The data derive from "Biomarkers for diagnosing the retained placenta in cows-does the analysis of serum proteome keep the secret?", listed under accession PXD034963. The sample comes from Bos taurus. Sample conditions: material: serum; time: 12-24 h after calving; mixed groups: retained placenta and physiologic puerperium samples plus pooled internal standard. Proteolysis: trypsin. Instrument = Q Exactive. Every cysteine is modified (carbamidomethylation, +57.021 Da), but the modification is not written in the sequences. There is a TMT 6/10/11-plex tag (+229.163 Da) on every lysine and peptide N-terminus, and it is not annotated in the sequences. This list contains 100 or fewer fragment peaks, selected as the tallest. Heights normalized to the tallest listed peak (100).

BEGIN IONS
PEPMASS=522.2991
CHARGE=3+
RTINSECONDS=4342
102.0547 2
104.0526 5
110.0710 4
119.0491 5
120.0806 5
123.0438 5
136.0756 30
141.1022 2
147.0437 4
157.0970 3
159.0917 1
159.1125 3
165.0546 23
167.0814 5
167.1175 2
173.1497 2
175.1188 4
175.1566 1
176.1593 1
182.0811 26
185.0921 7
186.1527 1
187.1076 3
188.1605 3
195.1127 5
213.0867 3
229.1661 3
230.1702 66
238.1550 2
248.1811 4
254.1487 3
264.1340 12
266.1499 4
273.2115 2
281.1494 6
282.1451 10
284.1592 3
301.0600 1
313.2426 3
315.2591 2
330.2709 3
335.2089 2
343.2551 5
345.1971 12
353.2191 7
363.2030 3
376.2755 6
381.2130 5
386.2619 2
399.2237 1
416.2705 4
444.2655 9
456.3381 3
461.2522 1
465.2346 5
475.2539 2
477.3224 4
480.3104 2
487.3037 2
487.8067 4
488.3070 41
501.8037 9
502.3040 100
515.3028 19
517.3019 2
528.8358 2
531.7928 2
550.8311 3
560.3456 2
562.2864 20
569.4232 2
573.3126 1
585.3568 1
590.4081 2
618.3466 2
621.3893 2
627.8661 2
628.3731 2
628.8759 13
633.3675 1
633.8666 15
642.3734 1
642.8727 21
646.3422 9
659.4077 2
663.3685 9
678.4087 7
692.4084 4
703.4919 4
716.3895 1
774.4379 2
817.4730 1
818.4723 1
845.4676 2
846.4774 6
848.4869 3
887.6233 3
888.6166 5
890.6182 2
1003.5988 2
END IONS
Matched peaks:
502.3040,b5^2
230.1702,tag ion
136.0756,imm Y
182.0811,y1
642.8727,b8^2
562.2864,y5
515.3028,b3
633.8666,b8-18^2
345.1971,b1
264.1340,PPS-18 internal
282.1451,PPS internal
444.2655,b2
646.3422,b4
185.0921,PS internal
281.1494,y2
167.0814,PS-18 internal
195.1127,PP internal
104.0526,imm M
465.2346,y4
381.2130,PPSV internal
692.4084,b9^2
266.1499,PSV-18 internal
416.2705,a2
157.0970,PS-28 internal
550.8311,b6^2
187.1076,SV internal
159.1125,SV-28 internal
284.1592,PSV internal
487.3037,a3
167.1175,PP-28 internal
618.3466,a4
560.3456,AMK internal
659.4077,VAMK internal
1003.5988,b5
Possible sequences:
1. DVAMKPPSVY (99%)
Chemical formula: C66[13C]8H119N13[15N]2O19S | Precursor mass error: +1.2 ppm | Matched intensity: 62% | Cleavages seen: 8 of 9 | Precursor neutral mass: 1563.875 Da